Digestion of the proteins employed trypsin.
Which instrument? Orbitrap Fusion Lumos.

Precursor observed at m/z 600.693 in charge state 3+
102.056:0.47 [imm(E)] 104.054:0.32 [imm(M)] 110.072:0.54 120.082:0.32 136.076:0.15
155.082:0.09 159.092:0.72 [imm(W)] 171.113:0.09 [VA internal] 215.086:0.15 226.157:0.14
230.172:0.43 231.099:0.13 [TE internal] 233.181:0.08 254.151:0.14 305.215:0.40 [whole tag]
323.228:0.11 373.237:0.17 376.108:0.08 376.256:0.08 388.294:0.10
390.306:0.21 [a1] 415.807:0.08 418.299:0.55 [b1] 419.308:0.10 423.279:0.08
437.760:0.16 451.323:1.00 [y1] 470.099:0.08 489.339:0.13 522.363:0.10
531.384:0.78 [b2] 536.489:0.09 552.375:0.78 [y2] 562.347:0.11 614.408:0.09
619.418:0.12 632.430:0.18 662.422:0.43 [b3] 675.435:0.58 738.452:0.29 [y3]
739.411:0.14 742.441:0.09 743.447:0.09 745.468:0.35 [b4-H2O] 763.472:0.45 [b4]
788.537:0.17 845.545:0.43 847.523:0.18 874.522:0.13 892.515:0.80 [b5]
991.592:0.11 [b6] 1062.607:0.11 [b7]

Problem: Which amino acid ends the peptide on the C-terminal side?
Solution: K, lysine.

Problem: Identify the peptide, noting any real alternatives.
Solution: [TMTpro]-LLMTEVAWTK[TMTpro] [very high]

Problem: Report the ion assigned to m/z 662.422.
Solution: m/z 662.422 is identified as b3, representing the first 3 residues (LLM), charge 1+.

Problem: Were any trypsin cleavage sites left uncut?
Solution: The peptide contains none.

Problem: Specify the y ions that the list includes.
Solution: y1, y2 and y3.

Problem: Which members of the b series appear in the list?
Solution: b1, b2, b3, b4, b5, b6 and b7.